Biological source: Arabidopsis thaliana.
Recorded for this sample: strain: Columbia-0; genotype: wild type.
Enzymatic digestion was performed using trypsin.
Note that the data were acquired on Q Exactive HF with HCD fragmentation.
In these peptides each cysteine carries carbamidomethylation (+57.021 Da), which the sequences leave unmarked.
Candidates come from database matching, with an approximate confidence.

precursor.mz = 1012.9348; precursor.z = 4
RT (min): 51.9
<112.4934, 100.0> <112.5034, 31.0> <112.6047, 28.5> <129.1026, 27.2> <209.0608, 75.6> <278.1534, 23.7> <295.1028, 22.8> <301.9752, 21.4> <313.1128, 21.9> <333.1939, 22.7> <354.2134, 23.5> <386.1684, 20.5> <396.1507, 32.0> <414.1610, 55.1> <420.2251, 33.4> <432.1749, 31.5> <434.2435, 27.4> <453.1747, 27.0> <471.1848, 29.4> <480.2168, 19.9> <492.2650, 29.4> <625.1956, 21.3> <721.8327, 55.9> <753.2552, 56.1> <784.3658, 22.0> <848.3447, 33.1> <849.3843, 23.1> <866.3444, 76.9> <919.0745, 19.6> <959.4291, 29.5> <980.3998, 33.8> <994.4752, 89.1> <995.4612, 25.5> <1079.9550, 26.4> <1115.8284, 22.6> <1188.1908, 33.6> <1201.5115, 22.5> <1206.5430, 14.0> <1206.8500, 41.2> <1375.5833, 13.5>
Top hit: ESNTGSESNTNSSPQKLEAQGGNGGNQWDDGTDHDGVMK
Reliability: 60%
Measured neutral mass: 4047.710 Da
Labelled peaks: 278.1534 y2, 434.2435 y4, 959.4291 y9, 480.2168 y9^2, 1375.5833 y12, 866.3444 y16^2, 980.3998 y19^2, 1079.9550 y21^2, 1206.5430 y35^3, 432.1749 b4, 129.1026 y1-H2O, 313.1128 b3-H2O, 414.1610 b4-H2O, 471.1848 b5-H2O, 354.2134 internal-PQK, 386.1684 internal-NSSP